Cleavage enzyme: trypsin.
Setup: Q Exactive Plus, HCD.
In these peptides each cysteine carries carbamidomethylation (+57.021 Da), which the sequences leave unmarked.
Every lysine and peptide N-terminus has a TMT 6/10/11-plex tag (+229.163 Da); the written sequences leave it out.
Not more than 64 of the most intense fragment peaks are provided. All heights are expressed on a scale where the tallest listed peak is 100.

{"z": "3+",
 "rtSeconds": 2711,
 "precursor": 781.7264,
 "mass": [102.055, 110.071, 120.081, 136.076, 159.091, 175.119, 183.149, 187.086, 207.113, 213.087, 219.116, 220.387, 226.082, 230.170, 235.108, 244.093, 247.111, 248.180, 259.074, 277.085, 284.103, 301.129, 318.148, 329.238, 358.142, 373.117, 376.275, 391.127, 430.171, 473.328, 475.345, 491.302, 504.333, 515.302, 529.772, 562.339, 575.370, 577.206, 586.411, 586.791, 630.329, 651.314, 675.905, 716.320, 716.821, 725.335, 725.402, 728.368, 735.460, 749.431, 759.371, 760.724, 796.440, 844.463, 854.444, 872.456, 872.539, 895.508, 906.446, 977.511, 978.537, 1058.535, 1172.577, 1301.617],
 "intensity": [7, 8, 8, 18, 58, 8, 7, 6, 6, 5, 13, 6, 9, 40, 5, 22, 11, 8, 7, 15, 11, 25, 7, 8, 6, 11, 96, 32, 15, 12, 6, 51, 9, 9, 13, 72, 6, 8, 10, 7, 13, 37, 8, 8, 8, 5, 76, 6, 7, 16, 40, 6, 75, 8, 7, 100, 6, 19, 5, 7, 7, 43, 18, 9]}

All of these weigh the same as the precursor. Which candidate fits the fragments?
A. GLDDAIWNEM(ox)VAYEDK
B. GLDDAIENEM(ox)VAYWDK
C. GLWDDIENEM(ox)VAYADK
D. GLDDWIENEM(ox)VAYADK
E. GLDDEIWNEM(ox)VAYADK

E: GLDDEIWNEM(ox)VAYADK. Totals of matched b and y ions: 5 for A, 4 for B, 9 for C, 11 for D and 13 for E.

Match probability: 99%
Ion assignments: E immonium at 102.055 | Y immonium at 136.076 | W immonium at 159.091 | internal AY-CO at 207.113 | internal M(ox)V-CO at 219.116 | internal NE-H2O at 226.082 | cleaved tag at 230.170 | internal AY at 235.108 | internal NE at 244.093 | internal M(ox)V at 247.111 | internal EM(ox)-H2O at 259.074 | internal EM(ox) at 277.085 | internal WN at 301.129 | internal M(ox)VA at 318.148 | internal NEM(ox)-H2O at 373.117 | y1 at 376.275 | internal NEM(ox) at 391.127 | internal WNE at 430.171 | y2 at 491.302 | b3 at 515.302 | y3 at 562.339 | internal WNEM(ox) at 577.206 | b4 at 630.329 | y4 at 725.402 | b5 at 759.371 | y5 at 796.440 | a6 at 844.463 | b6-H2O at 854.444 | b6 at 872.456 | y6 at 895.508 | b7 at 1058.535 | b8 at 1172.577 | b9 at 1301.617